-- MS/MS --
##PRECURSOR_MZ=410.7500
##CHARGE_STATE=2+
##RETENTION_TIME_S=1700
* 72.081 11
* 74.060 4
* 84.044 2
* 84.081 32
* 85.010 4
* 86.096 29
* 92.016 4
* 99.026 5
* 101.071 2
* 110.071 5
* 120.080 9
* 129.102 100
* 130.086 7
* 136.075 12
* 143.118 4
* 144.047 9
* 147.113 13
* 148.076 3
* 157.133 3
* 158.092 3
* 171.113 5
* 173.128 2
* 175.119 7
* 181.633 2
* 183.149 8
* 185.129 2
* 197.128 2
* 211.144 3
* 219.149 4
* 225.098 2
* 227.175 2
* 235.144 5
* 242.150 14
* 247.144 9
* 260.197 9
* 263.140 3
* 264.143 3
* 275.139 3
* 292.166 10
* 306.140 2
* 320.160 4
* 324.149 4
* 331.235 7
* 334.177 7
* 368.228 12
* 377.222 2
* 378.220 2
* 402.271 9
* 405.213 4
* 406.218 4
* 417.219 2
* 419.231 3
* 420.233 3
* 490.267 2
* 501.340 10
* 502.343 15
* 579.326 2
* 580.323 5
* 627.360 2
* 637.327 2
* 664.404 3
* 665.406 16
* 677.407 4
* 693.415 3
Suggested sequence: [Carbamidomethyl]-VYVAALK 90%
Precursor mass error: +0.0 ppm; Matched intensity: 64%; Bonds covered: 6 of 6; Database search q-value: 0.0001; Protein: Mitogen-activated protein kinase kinase kinase 1 (Map3k1, P53349); Position in protein: 646-652; Observed mass: 819.485 Da
Fragment annotation:
y1 147.113
y2 260.197
y3 331.235
y4 402.271
y5 501.340
y6 664.404
b2 320.160
b3 419.231
b4 490.267
y1-NH3 130.086
a1 129.102
a2 292.166
int. VA-CO 143.118
int. AL-CO 157.133
int. VA 171.113
int. AL 185.129
int. YV-CO 235.144
int. VAA 242.150
int. YV 263.140
int. YVA 334.177
int. YVAA 405.213
V immonium 72.081
K-NH3 immonium 84.081
L/I immonium 86.096
Y immonium 136.075

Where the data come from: The biological material was derived from Mus musculus. Experimental condition: material: keratinocytes; genotype: Cre-inducible TurboID-MAP3K1 transgenic. Cleaved with trypsin. Instrument and fragmentation method: Orbitrap Eclipse, HCD.